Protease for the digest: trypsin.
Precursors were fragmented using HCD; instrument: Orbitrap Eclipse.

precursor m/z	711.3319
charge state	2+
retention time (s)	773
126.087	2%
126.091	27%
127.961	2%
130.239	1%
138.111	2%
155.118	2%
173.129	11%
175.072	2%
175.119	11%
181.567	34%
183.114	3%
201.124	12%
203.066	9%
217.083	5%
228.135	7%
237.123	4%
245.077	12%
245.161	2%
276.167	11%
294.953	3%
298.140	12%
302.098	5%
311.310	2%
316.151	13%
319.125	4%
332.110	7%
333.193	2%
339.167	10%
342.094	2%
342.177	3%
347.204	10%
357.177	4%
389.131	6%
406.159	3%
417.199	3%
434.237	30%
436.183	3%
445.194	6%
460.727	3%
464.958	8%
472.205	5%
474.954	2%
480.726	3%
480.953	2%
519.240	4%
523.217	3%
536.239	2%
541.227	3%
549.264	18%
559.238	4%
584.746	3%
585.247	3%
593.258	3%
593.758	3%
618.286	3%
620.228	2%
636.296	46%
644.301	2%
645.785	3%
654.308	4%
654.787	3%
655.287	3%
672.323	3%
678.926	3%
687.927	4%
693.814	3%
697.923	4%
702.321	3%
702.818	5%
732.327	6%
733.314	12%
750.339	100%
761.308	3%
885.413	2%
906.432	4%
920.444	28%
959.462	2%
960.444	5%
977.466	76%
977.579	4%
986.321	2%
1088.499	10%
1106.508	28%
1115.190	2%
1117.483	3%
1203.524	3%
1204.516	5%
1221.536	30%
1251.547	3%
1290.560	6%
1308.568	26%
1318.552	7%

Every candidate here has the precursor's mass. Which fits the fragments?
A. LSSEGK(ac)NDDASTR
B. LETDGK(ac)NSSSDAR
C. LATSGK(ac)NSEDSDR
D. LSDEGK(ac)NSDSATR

Option D. b and y ions matched to peaks: 9 for A, 4 for B, 3 for C and 18 for D.

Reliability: secure
Annotation:
  750.339 y7
  977.466 y9
  636.296 y6
  434.237 y4
  1221.536 y11
  1106.508 y10
  920.444 y8
  126.091 Imm-K(ac)-NH3
  1308.568 y12
  549.264 y5
  316.151 b3
  201.124 b2
  733.314 y7-NH3
  298.140 b3-H2O
  245.077 internal DE
  175.119 y1
  173.129 a2
  276.167 y2
  347.204 y3
  1088.499 y10-H2O
  339.167 internal EGK(ac)-H2O
  203.066 internal SD
  228.135 internal GK(ac)
  332.110 internal SDE
  389.131 internal SDEG
  732.327 y7-H2O
  1290.560 y12-H2O
  445.194 b4
  302.098 internal DEG
  702.818 prec-NH3++
  472.205 internal DEGK(ac)
  1204.516 y11-NH3
  960.444 y9-NH3
  217.083 internal DE-CO
  654.308 b6-H2O
  357.177 internal EGK(ac)
  702.321 prec-H2O++
  183.114 b2-H2O
  655.287 y12++ iso1
  654.787 y12++
  460.727 y8++
  645.785 y12-H2O++
  342.177 internal GK(ac)N
  417.199 a4
  672.323 b6
  618.286 y6-H2O
  480.726 y9-NH3++
  1203.524 y11-H2O
  959.462 y9-H2O
  175.072 internal SD-CO